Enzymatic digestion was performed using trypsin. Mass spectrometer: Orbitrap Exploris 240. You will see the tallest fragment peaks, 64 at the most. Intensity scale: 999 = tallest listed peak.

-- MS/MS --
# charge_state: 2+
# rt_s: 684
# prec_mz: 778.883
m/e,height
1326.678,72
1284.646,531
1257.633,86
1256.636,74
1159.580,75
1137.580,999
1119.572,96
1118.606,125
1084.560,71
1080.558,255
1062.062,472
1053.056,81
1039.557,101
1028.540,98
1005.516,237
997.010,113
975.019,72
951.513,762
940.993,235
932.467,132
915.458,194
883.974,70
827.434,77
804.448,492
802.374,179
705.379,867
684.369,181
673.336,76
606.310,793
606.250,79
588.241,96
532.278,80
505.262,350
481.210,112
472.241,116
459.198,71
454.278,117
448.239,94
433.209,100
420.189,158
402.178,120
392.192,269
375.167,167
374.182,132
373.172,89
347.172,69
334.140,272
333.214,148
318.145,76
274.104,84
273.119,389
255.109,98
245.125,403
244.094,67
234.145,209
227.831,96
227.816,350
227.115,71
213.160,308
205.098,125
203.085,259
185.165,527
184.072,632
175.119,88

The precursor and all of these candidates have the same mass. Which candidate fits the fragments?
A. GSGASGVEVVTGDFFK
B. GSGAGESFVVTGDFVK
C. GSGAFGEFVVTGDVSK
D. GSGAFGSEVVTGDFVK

Chosen: C (GSGAFGEFVVTGDVSK). How many b and y ions match? 2 for A, 2 for B, 14 for C and 5 for D.

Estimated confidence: very strong, 99%
Ion assignments: b3-18 at 184.07 | FG internal at 205.10 | y2 at 234.15 | a4 at 245.13 | b4-18 at 255.11 | b4 at 273.12 | TGD internal at 274.10 | y3 at 333.21 | FGE internal at 334.14 | VTGD internal at 373.17 | a5 at 392.19 | b5-18 at 402.18 | b5 at 420.19 | GEFV internal at 433.21 | y4 at 448.24 | b6-18 at 459.20 | FGEF internal at 481.21 | y5 at 505.26 | b7-18 at 588.24 | b7 at 606.25 | y6 at 606.31 | y7 at 705.38 | y8 at 804.45 | y9 at 951.51 | y10 at 1080.56 | y11-18 at 1119.57 | y11 at 1137.58 | y12 at 1284.65